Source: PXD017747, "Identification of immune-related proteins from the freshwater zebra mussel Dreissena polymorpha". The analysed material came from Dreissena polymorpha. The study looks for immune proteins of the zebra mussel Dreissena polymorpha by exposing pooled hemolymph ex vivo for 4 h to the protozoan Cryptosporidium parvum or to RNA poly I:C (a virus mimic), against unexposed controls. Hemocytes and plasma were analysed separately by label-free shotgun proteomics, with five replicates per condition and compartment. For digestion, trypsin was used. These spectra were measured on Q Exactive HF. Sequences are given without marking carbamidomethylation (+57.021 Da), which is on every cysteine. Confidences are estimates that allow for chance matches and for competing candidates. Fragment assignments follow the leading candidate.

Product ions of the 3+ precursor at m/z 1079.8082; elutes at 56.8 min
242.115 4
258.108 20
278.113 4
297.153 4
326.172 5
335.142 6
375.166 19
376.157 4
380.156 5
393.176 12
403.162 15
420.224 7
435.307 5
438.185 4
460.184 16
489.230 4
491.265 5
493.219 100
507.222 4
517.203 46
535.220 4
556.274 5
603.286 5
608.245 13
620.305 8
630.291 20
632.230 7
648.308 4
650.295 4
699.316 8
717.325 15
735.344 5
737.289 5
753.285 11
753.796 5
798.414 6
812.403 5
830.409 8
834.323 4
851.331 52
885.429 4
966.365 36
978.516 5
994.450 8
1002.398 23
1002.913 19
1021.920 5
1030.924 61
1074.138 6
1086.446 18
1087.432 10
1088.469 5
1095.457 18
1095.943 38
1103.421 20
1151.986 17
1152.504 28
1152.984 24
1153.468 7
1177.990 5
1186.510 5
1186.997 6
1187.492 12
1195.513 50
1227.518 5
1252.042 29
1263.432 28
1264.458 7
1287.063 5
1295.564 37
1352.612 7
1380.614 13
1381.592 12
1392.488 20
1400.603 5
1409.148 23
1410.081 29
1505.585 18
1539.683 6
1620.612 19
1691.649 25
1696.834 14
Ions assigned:
y4 493.219
y5 +D 608.245
y6 +E 737.289
y7 +N 851.331
y8 +D 966.365
y9 +H 1103.421
y10 +C 1263.432
y10++ 632.230
y11 +E 1392.488
y12 +I 1505.585
y12++ 753.285
y13 +D 1620.612
y14 +A 1691.649
y17++ +PSK 1002.398
y18++ +G 1030.924
y19++ +E 1095.457
y20++ +I 1151.986
y21++ +S 1195.513
y22++ +L 1252.042
y23++ +S 1295.564
y25++ +GL 1380.614
y26++ +G 1409.148
b3 +EAG 258.108
b6 +YGG 535.220
b7 +L 648.308
b8 +S 735.344
y18-H2O++ 1021.920
y19-H2O++ 1086.446
y21-H2O++ 1186.510
y21-NH3++ 1186.997
y23-NH3++ 1287.063
y26-NH3++ 1400.603
b4-H2O 403.162
b5-H2O 460.184
b6-H2O 517.203
b7-H2O 630.291
b8-H2O 717.325
b9-H2O 830.409
a6 507.222
a7 620.305
precursor-NH3+++ 1074.138
internal-GPS 242.115
internal-GYG 278.113
y21-NH3++ iso1 1187.492
Top candidate: EAGYGGLSLSIEGPSKADIECHDNEDGTCR
P(correct): 99%
Next best: none found
Modifications: only the fixed ones | Precursor mass error: +1.3 ppm | Matched intensity: 71% | Residues whose order the peaks leave open: E1-G3, P14-K16, G27-R30